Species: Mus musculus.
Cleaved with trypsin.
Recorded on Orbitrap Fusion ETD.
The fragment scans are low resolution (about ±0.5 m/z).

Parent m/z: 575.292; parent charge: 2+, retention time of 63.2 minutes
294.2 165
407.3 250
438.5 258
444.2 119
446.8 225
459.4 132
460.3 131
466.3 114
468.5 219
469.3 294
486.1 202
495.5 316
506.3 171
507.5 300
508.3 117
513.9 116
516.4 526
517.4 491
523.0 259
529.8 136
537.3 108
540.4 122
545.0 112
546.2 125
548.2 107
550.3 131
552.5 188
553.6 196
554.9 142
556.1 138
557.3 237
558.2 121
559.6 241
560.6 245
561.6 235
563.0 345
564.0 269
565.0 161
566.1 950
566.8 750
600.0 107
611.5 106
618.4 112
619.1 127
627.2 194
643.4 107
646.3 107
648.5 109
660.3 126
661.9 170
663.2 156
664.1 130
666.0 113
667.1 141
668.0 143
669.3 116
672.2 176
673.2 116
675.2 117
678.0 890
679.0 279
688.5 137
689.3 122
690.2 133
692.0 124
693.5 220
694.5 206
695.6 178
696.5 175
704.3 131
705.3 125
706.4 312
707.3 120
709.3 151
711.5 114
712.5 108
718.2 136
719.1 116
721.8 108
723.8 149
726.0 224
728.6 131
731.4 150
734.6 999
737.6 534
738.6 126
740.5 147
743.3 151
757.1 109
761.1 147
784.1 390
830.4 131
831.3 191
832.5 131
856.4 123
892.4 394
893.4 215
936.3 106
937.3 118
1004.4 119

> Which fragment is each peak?
294.2	y2 +FK
407.3	y3 +I
506.3	y4 +V
706.4	y6 +EA
892.4	y7 +W
495.5	y8++ +P
444.2	b3 +C[+57.0215]PW
743.3	b6 +EAV
856.4	b7 +I
566.1	parent-H2O++
707.3	y6 13C
893.4	y7 13C

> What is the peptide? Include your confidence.
* C[+57.0215]PWEAVIFK (0.99)

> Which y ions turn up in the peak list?
y2, y3, y4, y6, y7 and y8.